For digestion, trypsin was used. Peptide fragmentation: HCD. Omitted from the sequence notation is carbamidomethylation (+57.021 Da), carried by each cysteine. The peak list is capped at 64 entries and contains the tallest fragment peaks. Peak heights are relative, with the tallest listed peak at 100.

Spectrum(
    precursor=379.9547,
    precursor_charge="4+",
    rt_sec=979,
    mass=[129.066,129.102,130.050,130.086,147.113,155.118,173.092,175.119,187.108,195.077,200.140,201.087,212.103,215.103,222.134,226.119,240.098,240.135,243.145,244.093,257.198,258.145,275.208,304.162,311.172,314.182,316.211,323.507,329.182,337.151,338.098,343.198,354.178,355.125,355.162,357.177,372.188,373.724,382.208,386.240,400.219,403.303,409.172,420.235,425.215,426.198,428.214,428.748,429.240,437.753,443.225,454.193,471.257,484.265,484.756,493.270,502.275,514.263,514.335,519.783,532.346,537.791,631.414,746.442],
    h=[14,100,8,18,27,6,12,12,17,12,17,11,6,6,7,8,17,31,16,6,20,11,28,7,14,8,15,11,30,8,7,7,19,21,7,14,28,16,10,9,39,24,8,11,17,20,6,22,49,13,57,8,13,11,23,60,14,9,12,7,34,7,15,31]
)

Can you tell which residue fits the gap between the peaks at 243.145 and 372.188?
They sit 129.043 apart, and that matches glutamate (E) (residue mass 129.043).

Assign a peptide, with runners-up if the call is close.
[+43.0058]-AKEAAEQDVEKKK
Certainty: almost certain, 99%

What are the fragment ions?
y1-H2O 129.102
y1-NH3 130.086
y1 147.113
internal EA-CO 173.092
internal DV-CO 187.108
internal EA 201.087
internal DV 215.103
b2-NH3 226.119
internal KE-H2O 240.135
b2 243.145
internal QD 244.093
y2-H2O 257.198
internal KE 258.145
y2 275.208
internal KEA-H2O 311.172
y5++ 316.211
internal KEA 329.182
b3-H2O 354.178
b3-NH3 355.162
b3 372.188
y6++ 373.724
internal EKK 386.240
internal KEAA 400.219
y3 403.303
b4-H2O 425.215
b4-NH3 426.198
y7-H2O++ 428.748
y7-NH3++ 429.240
y7++ 437.753
b4 443.225
y8-H2O++ 493.270
y8++ 502.275
b5 514.263
y4-H2O 514.335
y4 532.346
y9++ 537.791
y5 631.414
y6 746.442

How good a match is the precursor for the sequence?
theoretical_mz=379.9546; error=+0.3 ppm.

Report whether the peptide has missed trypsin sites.
3 missed: after K2, K11 and K12.

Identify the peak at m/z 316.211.
The peak at m/z 316.211 is y5++: the last 5 residues (VEKKK), charge 2+.

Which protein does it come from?
Large ribosomal subunit protein eL13 (RPL13, P26373), residues 199 to 211.